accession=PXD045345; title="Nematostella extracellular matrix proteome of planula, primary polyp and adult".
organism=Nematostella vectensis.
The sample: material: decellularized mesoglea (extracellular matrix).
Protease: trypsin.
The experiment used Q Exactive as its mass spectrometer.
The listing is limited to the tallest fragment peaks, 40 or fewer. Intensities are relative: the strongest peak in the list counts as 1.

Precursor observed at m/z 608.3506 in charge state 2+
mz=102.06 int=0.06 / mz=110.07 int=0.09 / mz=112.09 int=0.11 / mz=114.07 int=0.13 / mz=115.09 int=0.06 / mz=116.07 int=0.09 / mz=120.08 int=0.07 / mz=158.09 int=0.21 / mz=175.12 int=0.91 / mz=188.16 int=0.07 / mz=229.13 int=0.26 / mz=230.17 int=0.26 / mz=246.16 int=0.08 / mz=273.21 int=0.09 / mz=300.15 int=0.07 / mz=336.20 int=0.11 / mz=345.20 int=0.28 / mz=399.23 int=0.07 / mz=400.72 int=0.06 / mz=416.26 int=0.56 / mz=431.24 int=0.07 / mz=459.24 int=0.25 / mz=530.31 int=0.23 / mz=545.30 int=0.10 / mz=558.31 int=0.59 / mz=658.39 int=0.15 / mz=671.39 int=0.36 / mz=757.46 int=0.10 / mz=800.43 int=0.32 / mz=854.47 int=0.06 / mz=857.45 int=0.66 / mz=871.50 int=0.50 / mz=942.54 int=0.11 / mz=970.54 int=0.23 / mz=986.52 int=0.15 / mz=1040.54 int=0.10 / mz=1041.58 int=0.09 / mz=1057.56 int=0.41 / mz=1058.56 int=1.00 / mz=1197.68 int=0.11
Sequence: [TMT6plex]-DNVIEGLAR (confidence 99%)
PTMs: a TMT 6/10/11-plex tag on the N-terminus; Precursor mass error: +3.7 ppm; Explained intensity: 73%; Cleavages seen: 8 of 8; Residues the ladder does not order: none
Peak assignments:
175.12  y1
857.45  b6
558.31  b3
416.26  y4
871.50  y8
671.39  b4
800.43  b5
345.20  b1
229.13  y2-NH3
230.17  whole tag
459.24  b2
970.54  b7
530.31  a3
158.09  y1-NH3
658.39  y6
112.09  R-NH3 immonium
942.54  a7
757.46  y7
545.30  y5
1041.58  b8
246.16  y2
300.15  internal IEG
431.24  a2
399.23  y4-NH3
854.47  y8-NH3
102.06  E immonium